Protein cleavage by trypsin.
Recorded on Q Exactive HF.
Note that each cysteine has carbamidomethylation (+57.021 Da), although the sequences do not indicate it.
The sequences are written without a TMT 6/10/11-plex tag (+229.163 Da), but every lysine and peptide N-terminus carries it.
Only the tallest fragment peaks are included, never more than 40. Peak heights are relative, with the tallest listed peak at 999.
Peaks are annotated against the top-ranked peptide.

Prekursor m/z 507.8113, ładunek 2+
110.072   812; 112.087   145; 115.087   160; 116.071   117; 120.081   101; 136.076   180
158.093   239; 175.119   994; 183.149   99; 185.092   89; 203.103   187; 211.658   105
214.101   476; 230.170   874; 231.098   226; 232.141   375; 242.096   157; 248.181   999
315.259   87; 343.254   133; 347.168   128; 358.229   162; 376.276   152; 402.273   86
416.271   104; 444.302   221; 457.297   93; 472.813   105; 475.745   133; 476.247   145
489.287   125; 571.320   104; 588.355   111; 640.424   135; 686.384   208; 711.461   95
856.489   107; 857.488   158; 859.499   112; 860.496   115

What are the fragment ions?
175.119 y1 +R
571.320 y5
343.254 b1 +L
444.302 b2 +T
640.424 b4 +PV
711.461 b5 +A
158.093 y1-17
315.259 a1
112.087 immonium R-17
230.170 whole tag

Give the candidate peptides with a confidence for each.
LTPVAER
Certainty: 0.98

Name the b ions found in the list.
b1, b2, b4 and b5.

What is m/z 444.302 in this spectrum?
m/z 444.302 represents b2, namely the first 2 residues (LT), charge 1+.

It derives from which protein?
Phosphoglycerate kinase (pgk, Q31P73), residues 77 to 83 (shared; other genes: 1).